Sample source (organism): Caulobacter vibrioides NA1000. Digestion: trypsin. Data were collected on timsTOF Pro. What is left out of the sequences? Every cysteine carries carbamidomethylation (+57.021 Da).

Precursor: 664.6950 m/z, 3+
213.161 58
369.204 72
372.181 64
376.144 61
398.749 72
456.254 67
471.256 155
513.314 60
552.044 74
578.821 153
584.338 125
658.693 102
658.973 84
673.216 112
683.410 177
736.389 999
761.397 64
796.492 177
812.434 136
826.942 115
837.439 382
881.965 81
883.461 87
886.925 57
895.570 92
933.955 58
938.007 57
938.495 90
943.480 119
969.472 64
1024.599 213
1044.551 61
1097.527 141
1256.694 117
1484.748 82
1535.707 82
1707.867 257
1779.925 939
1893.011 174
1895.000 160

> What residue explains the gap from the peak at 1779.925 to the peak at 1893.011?
Observed difference: 113.086. Matching residue: leucine or isoleucine (L/I). Residue mass: 113.084.

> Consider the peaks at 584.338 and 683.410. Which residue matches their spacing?
It works out to 99.072, which fits valine (V) (residue mass 99.068).

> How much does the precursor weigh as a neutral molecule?
From (m/z − 1.00728) × 3 we get 1991.063 Da.

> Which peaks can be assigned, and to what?
736.389 is y6; 837.439 is y7; 1097.527 is y9; 1779.925 is y16; 1893.011 is y17; 213.161 is b2; 456.254 is b5; 584.338 is b6; 683.410 is b7; 796.492 is b8; 398.749 is b8++; 895.570 is b9; 1024.599 is b10; 1256.694 is b12; 881.965 is y16-NH3++; 938.007 is y17-H2O++; 938.495 is y17-NH3++; 658.693 is parent-H2O+++

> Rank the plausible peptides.
VLAGDKVLVEMTPYDLTK 99%

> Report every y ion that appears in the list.
y6, y7, y9, y16 and y17.